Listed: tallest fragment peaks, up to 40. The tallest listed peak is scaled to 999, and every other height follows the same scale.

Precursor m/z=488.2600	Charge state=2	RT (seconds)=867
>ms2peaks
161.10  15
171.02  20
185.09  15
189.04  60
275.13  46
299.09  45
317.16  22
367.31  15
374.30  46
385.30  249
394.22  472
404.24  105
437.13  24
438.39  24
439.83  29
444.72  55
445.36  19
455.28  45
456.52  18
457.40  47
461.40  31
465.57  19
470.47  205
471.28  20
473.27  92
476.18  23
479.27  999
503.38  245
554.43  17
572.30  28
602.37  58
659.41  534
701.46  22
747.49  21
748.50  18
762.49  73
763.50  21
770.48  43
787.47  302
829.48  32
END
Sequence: STQGVVEGAK (0.99)
Mass error: +2.2 ppm
Matched intensity: 85%
Backbone bonds with an ion: 8 of 9
Observed mass: 974.505 Da
Residues the ladder does not order: G8-A9
Ions assigned:
479.27 → precursor-H2O 2+
659.41 → y7
394.22 → y8 2+
787.47 → y8
385.30 → y8-H2O 2+
503.38 → y5
404.24 → y4
473.27 → b5
189.04 → b2
602.37 → y6
444.72 → y9 2+
275.13 → y3
374.30 → b4
299.09 → b3-H2O
455.28 → b5-H2O
770.48 → y8-NH3
829.48 → b9
572.30 → b6
701.46 → b7
317.16 → b3
171.02 → b2-H2O
161.10 → a2

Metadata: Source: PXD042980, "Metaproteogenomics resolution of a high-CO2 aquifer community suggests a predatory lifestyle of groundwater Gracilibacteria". Recorded for this sample: organism: groundwater microbial community; material: filtered groundwater biomass; setting: high-CO2 cold-water geyser groundwater; extract: SDS protein extract, in-gel tryptic digest. Proteolytic enzyme: trypsin. Spectra were recorded on LTQ Orbitrap Elite using CID fragmentation. MS2 resolution: low (0.5 m/z tolerance).